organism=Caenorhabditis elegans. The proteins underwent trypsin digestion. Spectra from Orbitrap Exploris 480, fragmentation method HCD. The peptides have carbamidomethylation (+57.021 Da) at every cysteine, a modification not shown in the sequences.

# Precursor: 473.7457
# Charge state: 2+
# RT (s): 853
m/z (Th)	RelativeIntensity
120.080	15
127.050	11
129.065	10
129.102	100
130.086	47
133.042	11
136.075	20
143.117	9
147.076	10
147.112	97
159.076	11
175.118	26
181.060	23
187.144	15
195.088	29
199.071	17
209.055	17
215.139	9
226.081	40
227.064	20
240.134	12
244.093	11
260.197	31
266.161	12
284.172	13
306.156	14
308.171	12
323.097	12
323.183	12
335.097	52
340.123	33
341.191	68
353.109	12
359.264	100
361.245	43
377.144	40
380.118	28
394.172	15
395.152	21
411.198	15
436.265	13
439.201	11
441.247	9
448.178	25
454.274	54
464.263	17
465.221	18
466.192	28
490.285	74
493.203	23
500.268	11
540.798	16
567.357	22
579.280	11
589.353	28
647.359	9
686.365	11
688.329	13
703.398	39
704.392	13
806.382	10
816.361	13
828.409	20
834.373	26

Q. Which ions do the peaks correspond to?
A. 129.102 [y1-H2O+] | 147.112 [y1+] | 490.285 [y4+] | 130.086 [y1-NH3+] | 361.245 [y3+] | 226.081 [b2-H2O+] | 703.398 [y6+] | 340.123 [b3-H2O+] | 260.197 [y2+] | 589.353 [y5+] | 227.064 [b2-NH3+] | 244.093 [b2+] | 439.201 [b4-H2O+] | 686.365 [y6-NH3+]

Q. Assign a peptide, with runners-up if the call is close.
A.
1. ENNVETLK | 99%

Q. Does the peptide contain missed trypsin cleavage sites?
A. Missed cleavages: none.

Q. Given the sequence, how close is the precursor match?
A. The expected m/z is 473.7456, making the error +0.1 ppm.

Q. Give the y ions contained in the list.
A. y1, y2, y3, y4, y5 and y6.

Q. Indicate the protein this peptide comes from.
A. Fatty acid synthase (fasn-1, P91871), residues 511 to 518.